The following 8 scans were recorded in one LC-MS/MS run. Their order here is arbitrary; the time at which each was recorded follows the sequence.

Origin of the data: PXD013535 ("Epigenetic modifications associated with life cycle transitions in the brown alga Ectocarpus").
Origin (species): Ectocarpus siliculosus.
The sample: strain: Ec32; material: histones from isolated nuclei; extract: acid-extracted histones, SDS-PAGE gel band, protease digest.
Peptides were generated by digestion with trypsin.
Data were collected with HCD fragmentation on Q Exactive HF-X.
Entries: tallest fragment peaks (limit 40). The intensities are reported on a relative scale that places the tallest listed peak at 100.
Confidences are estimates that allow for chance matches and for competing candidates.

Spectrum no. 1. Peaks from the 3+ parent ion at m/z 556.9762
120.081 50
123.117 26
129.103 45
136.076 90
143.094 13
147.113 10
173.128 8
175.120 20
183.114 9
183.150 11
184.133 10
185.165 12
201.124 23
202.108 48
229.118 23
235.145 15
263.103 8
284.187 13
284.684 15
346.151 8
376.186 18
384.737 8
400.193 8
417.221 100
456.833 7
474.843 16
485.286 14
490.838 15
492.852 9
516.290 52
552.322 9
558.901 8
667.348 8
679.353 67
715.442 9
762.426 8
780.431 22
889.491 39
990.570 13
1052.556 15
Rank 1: IN(deam)FLKYPIYVGANR
Est. probability: 0.98
Peak labels: 120.081 = Imm-F | 136.076 = Imm-Y | 175.120 = y1 | 201.124 = a2 | 229.118 = b2 | 263.103 = internal-N(deam)F | 376.186 = b3 | 400.193 = y4-NH3 | 417.221 = y4 | 516.290 = y5 | 552.322 = internal-FLKY | 679.353 = y6 | 762.426 = b6-H2O | 780.431 = b6 | 889.491 = y8 | 990.570 = b8 | 1052.556 = y9
RT: 72.2 min

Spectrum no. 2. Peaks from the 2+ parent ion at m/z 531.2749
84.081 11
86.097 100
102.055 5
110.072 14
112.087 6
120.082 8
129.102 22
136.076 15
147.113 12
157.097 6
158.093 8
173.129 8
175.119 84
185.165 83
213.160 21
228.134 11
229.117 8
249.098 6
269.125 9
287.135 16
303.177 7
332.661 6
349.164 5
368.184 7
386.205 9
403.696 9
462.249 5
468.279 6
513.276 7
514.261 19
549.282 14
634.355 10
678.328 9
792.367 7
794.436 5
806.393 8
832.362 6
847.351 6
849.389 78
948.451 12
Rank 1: IVGNESLC(pam)R
Est. probability: 0.90
Peak labels: 86.097 = Imm-L/I | 102.055 = Imm-E | 112.087 = Imm-R-NH3 | 129.102 = internal-VG-CO | 157.097 = internal-VG | 158.093 = y1-NH3 | 175.119 = y1 | 185.165 = a2 | 213.160 = b2 | 349.164 = y2 | 462.249 = y3 | 549.282 = y4 | 678.328 = y5 | 792.367 = y6 | 832.362 = y7-NH3 | 849.389 = y7 | 948.451 = y8
RT: 32.1 min

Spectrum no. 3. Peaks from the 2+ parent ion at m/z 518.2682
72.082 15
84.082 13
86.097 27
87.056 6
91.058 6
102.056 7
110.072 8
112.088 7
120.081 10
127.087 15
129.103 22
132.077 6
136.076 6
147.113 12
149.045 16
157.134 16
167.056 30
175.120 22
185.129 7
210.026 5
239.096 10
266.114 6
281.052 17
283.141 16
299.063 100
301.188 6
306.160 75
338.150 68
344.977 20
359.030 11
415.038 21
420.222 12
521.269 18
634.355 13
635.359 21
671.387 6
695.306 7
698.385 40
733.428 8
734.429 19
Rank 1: ALRLEDM(diox)R
Est. probability: 0.90
Peak labels: 86.097 = Imm-L/I | 102.056 = Imm-E | 112.088 = Imm-R-NH3 | 157.134 = a2 | 175.120 = y1 | 185.129 = b2 | 338.150 = y2 | 695.306 = y5 | 698.385 = b6
RT: 27.3 min

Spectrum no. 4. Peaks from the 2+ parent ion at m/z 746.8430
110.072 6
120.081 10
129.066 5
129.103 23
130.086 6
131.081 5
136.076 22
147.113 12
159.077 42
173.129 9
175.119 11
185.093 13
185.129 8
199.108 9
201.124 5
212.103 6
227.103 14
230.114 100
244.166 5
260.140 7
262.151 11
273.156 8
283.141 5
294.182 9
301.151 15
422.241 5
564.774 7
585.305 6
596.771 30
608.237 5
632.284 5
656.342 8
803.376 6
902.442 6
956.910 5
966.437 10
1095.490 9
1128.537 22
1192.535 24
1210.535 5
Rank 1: TGAAPEYM(ox)AYQFK
Est. probability: 0.99
Peak labels: 120.081 = Imm-F | 129.066 = internal-GA | 129.103 = y1-H2O | 130.086 = y1-NH3 | 131.081 = a2 | 136.076 = Imm-Y | 147.113 = y1 | 159.077 = b2 | 199.108 = internal-PE-CO | 212.103 = b3-H2O | 227.103 = internal-PE | 230.114 = b3 | 273.156 = a4 | 283.141 = b4-H2O | 294.182 = y2 | 301.151 = b4 | 422.241 = y3 | 564.774 = y9-CH4SO 2+ | 585.305 = y4 | 596.771 = y9 2+ | 608.237 = internal-PEYM(ox)A | 656.342 = y5 | 803.376 = y6 | 902.442 = y7-CH4SO | 966.437 = y7 | 1095.490 = y8 | 1128.537 = y9-CH4SO | 1192.535 = y9
RT: 49.4 min

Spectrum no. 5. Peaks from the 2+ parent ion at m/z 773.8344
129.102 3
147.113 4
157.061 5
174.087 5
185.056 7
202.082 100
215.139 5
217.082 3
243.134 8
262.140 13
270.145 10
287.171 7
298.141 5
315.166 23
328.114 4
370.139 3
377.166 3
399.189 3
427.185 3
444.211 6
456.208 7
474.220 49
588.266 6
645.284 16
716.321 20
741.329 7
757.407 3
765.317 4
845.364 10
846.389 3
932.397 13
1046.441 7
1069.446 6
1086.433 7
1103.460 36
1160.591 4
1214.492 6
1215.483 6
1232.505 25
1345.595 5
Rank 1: SNIEGNSEAGNPDDK
Est. probability: 0.99
Peak labels: 129.102 = y1-H2O | 147.113 = y1 | 174.087 = a2 | 185.056 = b2-NH3 | 202.082 = b2 | 215.139 = internal-IE-CO | 217.082 = internal-SE | 243.134 = internal-IE | 262.140 = y2 | 287.171 = a3 | 298.141 = b3-NH3 | 315.166 = b3 | 328.114 = internal-PDD | 377.166 = y3 | 427.185 = b4-NH3 | 444.211 = b4 | 456.208 = y4-H2O | 474.220 = y4 | 588.266 = y5 | 645.284 = y6 | 716.321 = y7 | 765.317 = precursor-NH3 2+ | 845.364 = y8 | 932.397 = y9 | 1046.441 = y10 | 1086.433 = y11-NH3 | 1103.460 = y11 | 1214.492 = y12-H2O | 1215.483 = y12-NH3 | 1232.505 = y12 | 1345.595 = y13
RT: 23.4 min

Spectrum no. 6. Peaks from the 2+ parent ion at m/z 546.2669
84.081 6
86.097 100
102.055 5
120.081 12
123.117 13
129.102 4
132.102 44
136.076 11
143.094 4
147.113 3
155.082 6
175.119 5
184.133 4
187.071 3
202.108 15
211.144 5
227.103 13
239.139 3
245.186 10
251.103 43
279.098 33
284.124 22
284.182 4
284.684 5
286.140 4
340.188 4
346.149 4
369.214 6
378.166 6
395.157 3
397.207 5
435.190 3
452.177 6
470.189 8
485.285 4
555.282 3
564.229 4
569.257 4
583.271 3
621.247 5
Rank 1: DYVGEGPEIL
Est. probability: 0.99
Peak labels: 86.097 = Imm-L/I | 102.055 = Imm-E | 132.102 = y1 | 136.076 = Imm-Y | 155.082 = internal-GP | 187.071 = internal-GE | 227.103 = internal-PE | 245.186 = y2 | 251.103 = a2 | 279.098 = b2 | 284.124 = internal-EGP | 286.140 = internal-VGE | 340.188 = internal-PEI | 378.166 = b3 | 397.207 = internal-GPEI | 435.190 = b4 | 564.229 = b5 | 621.247 = b6
RT: 81.2 min

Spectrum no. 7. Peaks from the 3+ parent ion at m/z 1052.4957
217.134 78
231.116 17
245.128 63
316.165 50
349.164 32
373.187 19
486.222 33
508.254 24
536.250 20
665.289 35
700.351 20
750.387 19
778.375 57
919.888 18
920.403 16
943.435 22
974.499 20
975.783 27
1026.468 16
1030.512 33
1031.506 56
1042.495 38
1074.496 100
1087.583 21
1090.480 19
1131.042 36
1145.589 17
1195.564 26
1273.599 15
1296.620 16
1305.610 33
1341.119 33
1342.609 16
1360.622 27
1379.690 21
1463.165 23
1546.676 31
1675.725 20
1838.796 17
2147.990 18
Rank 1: MVPFAGYELPVLYEGEGGGVM(ox)NETLHC(cam)R(me)
Est. probability: 0.90
Peak labels: 217.134 = internal-PF-CO | 231.116 = b2 | 245.128 = internal-PF | 316.165 = internal-PFA | 349.164 = y2 | 373.187 = internal-PFAG | 486.222 = y3 | 536.250 = internal-PFAGY | 665.289 = internal-PFAGYE | 700.351 = y5 | 919.888 = y16 2+ | 943.435 = y7 | 1042.495 = y19-CH4SO 2+ | 1074.496 = y19 2+ | 1090.480 = y8 | 1131.042 = y20 2+ | 1195.564 = y21 2+ | 1273.599 = y23-CH4SO 2+ | 1296.620 = y23-H2O 2+ | 1305.610 = y23 2+ | 1341.119 = y24 2+ | 1342.609 = y12-H2O | 1360.622 = y12 | 1463.165 = y26 2+ | 1546.676 = y14 | 1675.725 = y15 | 1838.796 = y16 | 2147.990 = y19
RT: 83.6 min

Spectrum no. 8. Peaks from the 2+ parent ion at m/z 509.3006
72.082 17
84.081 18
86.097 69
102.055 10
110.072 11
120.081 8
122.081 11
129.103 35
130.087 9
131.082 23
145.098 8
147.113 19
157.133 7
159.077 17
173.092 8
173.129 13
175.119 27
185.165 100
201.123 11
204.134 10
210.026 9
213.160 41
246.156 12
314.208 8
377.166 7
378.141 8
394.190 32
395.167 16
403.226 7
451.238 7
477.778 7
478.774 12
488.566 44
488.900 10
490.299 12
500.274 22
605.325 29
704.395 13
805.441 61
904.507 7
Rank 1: IVTVN(deam)NTKK
Est. probability: 0.95
Peak labels: 72.082 = Imm-V | 84.081 = Imm-K-NH3 | 86.097 = Imm-L/I | 129.103 = y1-H2O | 130.087 = y1-NH3 | 147.113 = y1 | 173.129 = internal-VT-CO | 185.165 = a2 | 201.123 = internal-VT | 213.160 = b2 | 314.208 = b3 | 403.226 = y7 2+ | 490.299 = y4 | 605.325 = y5 | 704.395 = y6 | 805.441 = y7 | 904.507 = y8
RT: 21.2 min